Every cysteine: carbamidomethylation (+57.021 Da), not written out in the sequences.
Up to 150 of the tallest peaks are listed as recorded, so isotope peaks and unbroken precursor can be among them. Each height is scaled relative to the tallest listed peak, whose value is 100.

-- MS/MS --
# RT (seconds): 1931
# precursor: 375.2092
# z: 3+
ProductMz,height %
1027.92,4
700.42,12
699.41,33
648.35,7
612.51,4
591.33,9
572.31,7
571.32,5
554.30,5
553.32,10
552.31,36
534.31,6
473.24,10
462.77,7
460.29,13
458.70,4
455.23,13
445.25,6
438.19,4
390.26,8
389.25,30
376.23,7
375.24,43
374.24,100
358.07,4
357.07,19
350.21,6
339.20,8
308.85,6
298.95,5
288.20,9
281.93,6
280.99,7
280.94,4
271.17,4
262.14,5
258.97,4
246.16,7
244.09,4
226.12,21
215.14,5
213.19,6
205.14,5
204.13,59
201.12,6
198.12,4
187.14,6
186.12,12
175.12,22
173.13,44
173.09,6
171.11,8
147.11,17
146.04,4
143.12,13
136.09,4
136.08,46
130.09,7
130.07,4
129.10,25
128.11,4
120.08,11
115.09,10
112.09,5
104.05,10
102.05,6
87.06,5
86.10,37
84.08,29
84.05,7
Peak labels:
175.12,y1+ +R
288.20,y2+ +I
389.25,y3+ +T
552.31,y4+ +Y
473.24,b4+
572.31,b5+ +V
271.17,y2-NH3+
186.12,y3-H2O++
534.31,y4-H2O+
226.12,b2-NH3+
455.23,b4-H2O+
554.30,b5-H2O+
84.05,Imm-E-H2O
84.08,Imm-K-NH3
86.10,Imm-L/I
87.06,Imm-N
102.05,Imm-E
112.09,Imm-R-NH3
136.08,Imm-Y
390.26,y3+ M+1
553.32,y4+ M+1
Leading candidate: KNETVYTIR (very high, 99%)
PTMs: none | Formula: C49H82N14O16 | Precursor mass error: +2.2 ppm | Backbone bonds with an ion: 5 of 8 | From protein: Zinc metalloprotease (BATR1942_06080, A0ABN3Z993) | Residues: 49-57 | Neutral mass: 1122.606 Da

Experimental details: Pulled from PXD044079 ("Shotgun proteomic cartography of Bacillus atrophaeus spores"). organism=Bacillus atrophaeus ATCC 9372. Conditions of this sample: strain: ATCC 9372; material: spores; extract: SDS-PAGE single band, trypsin digest. Digested with trypsin. The data come from Q Exactive HF.